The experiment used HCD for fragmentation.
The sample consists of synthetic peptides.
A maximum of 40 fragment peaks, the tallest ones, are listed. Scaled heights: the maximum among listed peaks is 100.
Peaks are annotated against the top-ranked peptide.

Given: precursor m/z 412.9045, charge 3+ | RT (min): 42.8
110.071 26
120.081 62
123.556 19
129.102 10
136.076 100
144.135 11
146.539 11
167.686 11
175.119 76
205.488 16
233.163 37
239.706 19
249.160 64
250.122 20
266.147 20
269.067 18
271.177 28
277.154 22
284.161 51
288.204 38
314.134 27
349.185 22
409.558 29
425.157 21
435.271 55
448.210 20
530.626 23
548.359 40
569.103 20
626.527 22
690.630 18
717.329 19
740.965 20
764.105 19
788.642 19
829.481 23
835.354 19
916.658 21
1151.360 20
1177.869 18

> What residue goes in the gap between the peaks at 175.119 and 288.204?
That is a gap of 113.085, so it matches leucine or isoleucine (L/I) (residue mass 113.084).

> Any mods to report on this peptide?
None to report.

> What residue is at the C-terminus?
It is arginine (R).

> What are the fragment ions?
| m/z | ion |
|---|---|
| 120.081 | imm. F |
| 136.076 | imm. Y |
| 175.119 | y1 |
| 249.160 | a2 |
| 266.147 | int. SPV-H2O |
| 271.177 | y2-NH3 |
| 277.154 | b2 |
| 284.161 | int. SPV |
| 288.204 | y2 |
| 314.134 | int. ESP |
| 435.271 | y3 |
| 548.359 | y4 |

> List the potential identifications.
YIESPVLFLR (confidence 99%)

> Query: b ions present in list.
b2.

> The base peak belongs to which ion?
m/z 136.076 is identified as imm. Y, representing the immonium ion of tyrosine.

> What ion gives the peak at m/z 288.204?
m/z: 288.204 | Ion: y2 | Description: the last 2 residues (LR), charge 1+

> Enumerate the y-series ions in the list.
y1, y2, y3 and y4.